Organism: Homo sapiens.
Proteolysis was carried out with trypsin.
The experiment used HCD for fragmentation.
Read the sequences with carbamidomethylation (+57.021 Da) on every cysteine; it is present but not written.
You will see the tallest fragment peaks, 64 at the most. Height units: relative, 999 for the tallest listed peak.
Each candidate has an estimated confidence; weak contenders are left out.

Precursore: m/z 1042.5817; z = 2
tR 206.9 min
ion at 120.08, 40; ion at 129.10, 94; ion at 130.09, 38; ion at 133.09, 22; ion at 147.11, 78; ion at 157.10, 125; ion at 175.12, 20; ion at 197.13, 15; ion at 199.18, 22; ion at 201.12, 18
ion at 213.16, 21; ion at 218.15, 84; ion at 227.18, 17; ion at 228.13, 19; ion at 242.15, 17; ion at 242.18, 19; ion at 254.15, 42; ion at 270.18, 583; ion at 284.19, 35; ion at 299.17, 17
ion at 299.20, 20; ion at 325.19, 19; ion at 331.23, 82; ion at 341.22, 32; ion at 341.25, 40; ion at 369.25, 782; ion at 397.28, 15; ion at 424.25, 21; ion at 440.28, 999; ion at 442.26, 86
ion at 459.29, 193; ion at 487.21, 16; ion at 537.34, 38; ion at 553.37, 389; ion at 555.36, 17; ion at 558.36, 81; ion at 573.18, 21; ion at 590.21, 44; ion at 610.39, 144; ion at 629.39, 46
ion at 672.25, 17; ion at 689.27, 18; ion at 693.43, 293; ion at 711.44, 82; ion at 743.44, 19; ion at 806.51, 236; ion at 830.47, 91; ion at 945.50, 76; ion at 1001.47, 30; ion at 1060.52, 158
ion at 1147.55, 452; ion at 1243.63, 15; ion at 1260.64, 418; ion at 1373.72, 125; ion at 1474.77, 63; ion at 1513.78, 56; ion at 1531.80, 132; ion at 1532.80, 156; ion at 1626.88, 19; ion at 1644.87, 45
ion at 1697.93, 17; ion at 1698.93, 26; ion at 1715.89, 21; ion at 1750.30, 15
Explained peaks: 129.10 a1, 130.09 y1-NH3, 147.11 y1, 157.10 b1, 199.18 internal LI-CO, 201.12 y2-NH3, 213.16 internal LV, 218.15 y2, 227.18 internal LI, 228.13 internal VQ, 242.15 internal QL, 242.18 a2, 270.18 b2, 284.19 internal LVA, 299.17 internal AVQ, 331.23 y3, 341.22 internal VQL, 341.25 a3, 369.25 b3, 397.28 internal LVAL, 440.28 b4, 442.26 y4-NH3, 459.29 y4, 553.37 b5, 558.36 y5, 610.39 b6, 629.39 y6, 693.43 b7-H2O, 711.44 b7, 743.44 y7, 806.51 b8-H2O, 830.47 y8, 945.50 y9, 1060.52 y10, 1147.55 y11, 1260.64 y12, 1373.72 y13, 1474.77 y14, 1513.78 y15-H2O, 1531.80 y15, 1532.80 y15 isotope, 1644.87 y16
What it could be:
1) (+43.01)-LLVALGTLISDDSNAVQLAK [0.99]
Modifications: carbamylation on the N-terminus | Molecular formula: C91H158N24O31 | Precursor mass error: -1.7 ppm | Share of listed intensity explained: 93% | Backbone bonds with an ion: 19 of 19 | Species: Homo sapiens